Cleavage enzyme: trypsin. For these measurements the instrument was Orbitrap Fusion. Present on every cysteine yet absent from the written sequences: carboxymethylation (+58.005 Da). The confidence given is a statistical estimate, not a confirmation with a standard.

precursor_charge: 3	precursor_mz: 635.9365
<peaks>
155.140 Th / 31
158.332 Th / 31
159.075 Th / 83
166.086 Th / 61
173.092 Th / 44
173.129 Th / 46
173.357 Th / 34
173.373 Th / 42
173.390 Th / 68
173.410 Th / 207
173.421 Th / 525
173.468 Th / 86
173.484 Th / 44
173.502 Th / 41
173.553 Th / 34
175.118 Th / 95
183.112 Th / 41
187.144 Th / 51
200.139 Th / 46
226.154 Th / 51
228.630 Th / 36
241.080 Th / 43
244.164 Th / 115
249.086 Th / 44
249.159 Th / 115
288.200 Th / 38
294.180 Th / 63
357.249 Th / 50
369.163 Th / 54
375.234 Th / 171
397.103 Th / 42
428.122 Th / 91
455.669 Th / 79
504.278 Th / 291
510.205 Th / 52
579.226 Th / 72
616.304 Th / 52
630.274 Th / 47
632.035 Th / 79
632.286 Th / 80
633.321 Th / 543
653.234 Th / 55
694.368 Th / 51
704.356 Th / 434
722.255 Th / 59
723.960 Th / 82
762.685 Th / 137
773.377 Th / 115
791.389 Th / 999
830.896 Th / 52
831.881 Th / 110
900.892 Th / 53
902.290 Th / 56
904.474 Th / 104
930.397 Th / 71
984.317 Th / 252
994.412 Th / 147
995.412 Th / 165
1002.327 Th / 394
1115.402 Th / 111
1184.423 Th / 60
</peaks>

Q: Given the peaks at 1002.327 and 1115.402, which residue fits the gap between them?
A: The difference is 113.075, which corresponds to leucine or isoleucine (L/I), residue mass 113.084.

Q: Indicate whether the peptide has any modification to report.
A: No.

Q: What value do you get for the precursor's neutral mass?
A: Neutral mass: 1904.788 Da; formula: (m/z − 1.00728) × 3.

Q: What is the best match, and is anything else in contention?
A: CEHPQSCTLSAEESIR
Posterior probability: 0.99
Competing matches: n/a

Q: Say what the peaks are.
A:
  159.075 int(SA)
  175.118 y1
  288.200 y2
  375.234 y3
  428.122 b3
  504.278 y4
  633.321 y5
  653.234 b5
  704.356 y6
  722.255 b6-H2O
  773.377 y7-H2O
  791.389 y7
  904.474 y8
  984.317 b8-H2O
  1002.327 b8
  1115.402 b9
  1184.423 b10-H2O